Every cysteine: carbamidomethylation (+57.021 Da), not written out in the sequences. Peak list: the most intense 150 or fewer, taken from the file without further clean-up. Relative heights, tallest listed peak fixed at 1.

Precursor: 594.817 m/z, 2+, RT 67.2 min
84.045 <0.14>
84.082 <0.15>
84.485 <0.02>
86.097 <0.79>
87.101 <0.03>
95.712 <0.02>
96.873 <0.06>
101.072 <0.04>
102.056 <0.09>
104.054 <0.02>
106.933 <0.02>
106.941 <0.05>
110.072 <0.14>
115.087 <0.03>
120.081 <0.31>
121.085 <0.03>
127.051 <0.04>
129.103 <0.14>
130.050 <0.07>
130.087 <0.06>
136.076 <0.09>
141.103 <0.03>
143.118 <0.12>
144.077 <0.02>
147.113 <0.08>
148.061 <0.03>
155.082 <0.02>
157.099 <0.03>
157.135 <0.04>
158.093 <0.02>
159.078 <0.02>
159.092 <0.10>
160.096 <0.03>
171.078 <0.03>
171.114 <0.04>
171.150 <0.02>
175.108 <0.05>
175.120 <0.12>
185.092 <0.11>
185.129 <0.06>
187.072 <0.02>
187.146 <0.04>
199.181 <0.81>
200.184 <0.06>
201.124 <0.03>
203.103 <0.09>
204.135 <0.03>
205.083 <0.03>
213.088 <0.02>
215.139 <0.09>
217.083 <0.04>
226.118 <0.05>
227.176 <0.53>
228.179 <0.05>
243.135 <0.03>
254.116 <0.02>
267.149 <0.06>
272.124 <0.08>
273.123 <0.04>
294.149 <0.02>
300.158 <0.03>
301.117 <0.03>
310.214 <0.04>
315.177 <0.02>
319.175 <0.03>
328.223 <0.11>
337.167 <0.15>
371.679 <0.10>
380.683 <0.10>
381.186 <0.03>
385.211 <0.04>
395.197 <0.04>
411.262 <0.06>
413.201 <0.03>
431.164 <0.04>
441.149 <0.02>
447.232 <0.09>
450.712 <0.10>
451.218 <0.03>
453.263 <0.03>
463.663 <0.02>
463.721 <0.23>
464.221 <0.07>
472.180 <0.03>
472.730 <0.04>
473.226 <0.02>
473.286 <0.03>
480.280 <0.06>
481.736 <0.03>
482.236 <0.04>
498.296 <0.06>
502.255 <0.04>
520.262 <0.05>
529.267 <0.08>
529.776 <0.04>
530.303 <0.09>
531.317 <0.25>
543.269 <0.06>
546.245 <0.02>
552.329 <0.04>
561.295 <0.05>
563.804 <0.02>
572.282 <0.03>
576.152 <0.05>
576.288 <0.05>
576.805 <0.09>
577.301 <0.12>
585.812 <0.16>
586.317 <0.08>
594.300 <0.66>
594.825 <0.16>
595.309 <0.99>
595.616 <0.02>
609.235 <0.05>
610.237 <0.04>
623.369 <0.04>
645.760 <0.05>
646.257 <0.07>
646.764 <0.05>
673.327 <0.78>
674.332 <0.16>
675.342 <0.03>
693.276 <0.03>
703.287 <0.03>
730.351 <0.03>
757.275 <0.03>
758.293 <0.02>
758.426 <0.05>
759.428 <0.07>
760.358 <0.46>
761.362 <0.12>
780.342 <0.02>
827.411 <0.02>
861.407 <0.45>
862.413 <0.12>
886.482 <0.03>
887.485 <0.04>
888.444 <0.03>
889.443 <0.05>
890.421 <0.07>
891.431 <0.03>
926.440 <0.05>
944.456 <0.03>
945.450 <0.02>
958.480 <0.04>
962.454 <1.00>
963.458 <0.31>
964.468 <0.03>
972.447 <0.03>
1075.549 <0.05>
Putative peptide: LLTTSPEQGSR
How sure: high
Formula: C49H85N15O19
Bonds covered: 8 of 10
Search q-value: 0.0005
Measured neutral mass: 1187.619 Da
Peak identities: 84.045 is Imm-E-H2O, 86.097 is Imm-L/I, 87.101 is Imm-L/I iso1, 101.072 is Imm-Q, 102.056 is Imm-E, 157.099 is int(SP-CO), 158.093 is y1-NH3, 175.108 is int(TT-CO), 175.120 is y1, 185.092 is int(SP), 187.146 is int(LT-CO), 199.181 is a2, 200.184 is a2 iso1, 203.103 is int(TT), 215.139 is int(LT), 227.176 is b2, 228.179 is b2 iso1, 310.214 is b3-H2O, 319.175 is y3, 328.223 is b3, 337.167 is y6²⁺, 371.679 is y7-H2O²⁺, 380.683 is y7²⁺, 381.186 is y7²⁺ iso1, 411.262 is b4-H2O, 447.232 is y4, 472.730 is y9-H2O²⁺, 481.736 is y9²⁺, 482.236 is y9²⁺ iso1, 498.296 is b5-H2O, 529.267 is y10-H2O²⁺, 585.812 is parent-H2O²⁺, 586.317 is parent-H2O²⁺ iso1, 673.327 is y6, 674.332 is y6 iso1, 760.358 is y7, 761.362 is y7 iso1, 861.407 is y8, 862.413 is y8 iso1, 962.454 is y9, 963.458 is y9 iso1, 964.468 is y9 iso2, 1075.549 is y10

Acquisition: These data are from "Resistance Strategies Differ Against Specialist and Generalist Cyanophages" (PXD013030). Sample conditions: organism: Synechococcus; treatment: cyanophage infection. Digested with trypsin. Mass spectrometer Q Exactive, fragmentation HCD.